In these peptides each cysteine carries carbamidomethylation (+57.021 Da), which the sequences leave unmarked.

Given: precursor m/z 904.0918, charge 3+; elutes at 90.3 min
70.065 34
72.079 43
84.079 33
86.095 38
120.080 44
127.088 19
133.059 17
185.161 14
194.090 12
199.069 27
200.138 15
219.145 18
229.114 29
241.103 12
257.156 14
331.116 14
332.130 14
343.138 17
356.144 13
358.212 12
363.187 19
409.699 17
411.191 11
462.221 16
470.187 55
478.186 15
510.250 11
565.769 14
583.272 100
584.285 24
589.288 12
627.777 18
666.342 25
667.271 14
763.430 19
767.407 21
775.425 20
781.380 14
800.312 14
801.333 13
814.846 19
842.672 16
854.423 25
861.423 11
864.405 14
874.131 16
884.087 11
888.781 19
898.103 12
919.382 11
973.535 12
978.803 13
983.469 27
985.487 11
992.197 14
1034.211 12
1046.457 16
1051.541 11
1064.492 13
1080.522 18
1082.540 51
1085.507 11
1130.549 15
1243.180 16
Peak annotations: 363.187 = y3; 510.250 = y4; 666.342 = y6; 854.423 = y8; 983.469 = y9; 1082.540 = y10; 1064.492 = y20^2+; 470.187 = b4; 583.272 = b5; 194.090 = b2-H2O; 356.144 = internal PEE; 70.065 = P immonium; 72.079 = V immonium; 84.079 = K-NH3 immonium; 86.095 = L/I immonium; 120.080 = F immonium
Plausible peptides:
- NPEEIPWGESGADFVVESTGVFTDK | 90%
Modifications: none
Monoisotopic mass: 2709.2446 Da
Precursor mass error: +3.3 ppm
Explained intensity: 42%
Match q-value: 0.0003
Source protein: Glyceraldehyde-3-phosphate dehydrogenase (L484_006912, W9SF99)
Observed mass: 2709.254 Da

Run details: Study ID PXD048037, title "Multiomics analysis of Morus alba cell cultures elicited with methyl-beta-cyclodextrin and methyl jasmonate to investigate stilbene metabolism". Sample: Morus alba. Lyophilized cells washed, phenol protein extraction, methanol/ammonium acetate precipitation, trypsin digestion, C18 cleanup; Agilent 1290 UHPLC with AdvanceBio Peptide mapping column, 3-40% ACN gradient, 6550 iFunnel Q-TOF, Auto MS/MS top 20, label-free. Recorded for this sample: material: suspension culture cells; extract: total protein, phenol extraction, tryptic digest. Protein cleavage by trypsin. Acquired on 6550 iFunnel Q-TOF LC/MS with CID.